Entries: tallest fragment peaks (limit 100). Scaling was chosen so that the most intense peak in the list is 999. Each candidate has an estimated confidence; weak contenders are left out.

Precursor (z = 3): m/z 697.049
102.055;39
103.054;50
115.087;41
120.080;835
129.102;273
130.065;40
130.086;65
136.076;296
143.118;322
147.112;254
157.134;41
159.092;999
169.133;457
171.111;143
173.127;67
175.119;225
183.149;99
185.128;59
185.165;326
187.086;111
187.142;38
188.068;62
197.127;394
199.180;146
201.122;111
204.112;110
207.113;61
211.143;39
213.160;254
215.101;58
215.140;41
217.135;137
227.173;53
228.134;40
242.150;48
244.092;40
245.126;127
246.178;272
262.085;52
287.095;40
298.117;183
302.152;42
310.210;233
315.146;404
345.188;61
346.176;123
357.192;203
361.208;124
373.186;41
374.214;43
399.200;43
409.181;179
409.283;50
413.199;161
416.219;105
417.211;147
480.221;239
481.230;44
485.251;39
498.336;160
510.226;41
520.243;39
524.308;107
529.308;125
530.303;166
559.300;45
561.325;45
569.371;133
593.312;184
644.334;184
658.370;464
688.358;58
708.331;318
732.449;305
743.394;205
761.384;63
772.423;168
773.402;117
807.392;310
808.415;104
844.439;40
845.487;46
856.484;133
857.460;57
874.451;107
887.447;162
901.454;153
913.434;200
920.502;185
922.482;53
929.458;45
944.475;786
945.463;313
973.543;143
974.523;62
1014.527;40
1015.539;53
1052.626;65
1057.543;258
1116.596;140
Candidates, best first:
* VILQDFTGVPVLVDLASM[+15.9949]R | 99%
Mods: oxidation on M18
Formula: C94H157N23O28S
Share of listed intensity explained: 27%
Bonds covered: 10 of 18
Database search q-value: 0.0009
Residues whose order the peaks leave open: V1-I2, L3-G8, P10-V11, S17-M18
Explained peaks: Imm-F 120.080, y1 175.119, a2 185.165, b2 213.160, internal-PVL 310.210, y3-CH4SO 345.188, y3 409.181, y4 480.221, internal-PVLVD 524.308, y5-CH4SO 529.308, y5 593.312, y6-CH4SO 644.334, y6 708.331, y7 807.392, y8-CH4SO 856.484, b8 874.451, y8 920.502, b9 973.543, y10 1116.596

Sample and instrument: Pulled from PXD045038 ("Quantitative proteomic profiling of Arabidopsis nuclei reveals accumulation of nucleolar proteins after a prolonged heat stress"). Sample from Arabidopsis thaliana. Enzyme used for proteolysis: trypsin. Data acquired on Q Exactive Plus.